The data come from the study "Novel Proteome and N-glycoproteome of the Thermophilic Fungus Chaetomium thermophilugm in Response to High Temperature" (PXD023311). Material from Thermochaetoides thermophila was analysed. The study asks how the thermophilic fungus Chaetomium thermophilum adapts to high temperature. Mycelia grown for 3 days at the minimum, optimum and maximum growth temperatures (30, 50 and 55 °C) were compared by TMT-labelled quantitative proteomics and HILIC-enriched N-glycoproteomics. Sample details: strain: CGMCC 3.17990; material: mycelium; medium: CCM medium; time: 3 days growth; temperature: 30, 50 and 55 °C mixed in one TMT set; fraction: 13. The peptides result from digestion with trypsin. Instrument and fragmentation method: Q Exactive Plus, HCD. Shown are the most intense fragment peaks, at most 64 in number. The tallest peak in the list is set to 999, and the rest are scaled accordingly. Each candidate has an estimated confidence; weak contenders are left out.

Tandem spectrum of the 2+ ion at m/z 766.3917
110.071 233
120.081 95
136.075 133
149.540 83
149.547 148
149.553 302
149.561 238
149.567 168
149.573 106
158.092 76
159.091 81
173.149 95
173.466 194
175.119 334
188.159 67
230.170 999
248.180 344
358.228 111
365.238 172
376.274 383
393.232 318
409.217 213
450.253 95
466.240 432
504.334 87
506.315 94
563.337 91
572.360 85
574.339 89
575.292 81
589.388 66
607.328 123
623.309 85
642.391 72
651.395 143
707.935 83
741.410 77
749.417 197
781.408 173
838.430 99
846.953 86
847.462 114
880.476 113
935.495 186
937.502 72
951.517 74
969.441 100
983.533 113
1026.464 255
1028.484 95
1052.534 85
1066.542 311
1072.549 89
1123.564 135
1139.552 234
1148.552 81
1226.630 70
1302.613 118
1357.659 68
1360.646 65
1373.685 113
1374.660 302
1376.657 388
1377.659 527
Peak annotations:
| m/z | ion |
|---|---|
| 175.119 | y1+ +R |
| 409.217 | y3+ +AY |
| 969.441 | y8+ |
| 1026.464 | y9+ +G |
| 1139.552 | y10+ +I |
| 393.232 | b1+ +(tmt)-Y |
| 506.315 | b2+ +I |
| 563.337 | b3+ +G |
| 781.408 | b5+ +SM |
| 880.476 | b6+ +V |
| 951.517 | b7+ +A |
| 1123.564 | b8+ +D(cam) |
| 1357.659 | b10+ +AY |
| 158.092 | y1-NH3+ |
| 365.238 | a1+ |
| 136.075 | imm. Y |
| 230.170 | tag ion |
Best match: (tmt)-YIGSMVAD(cam)AYR, probability 0.65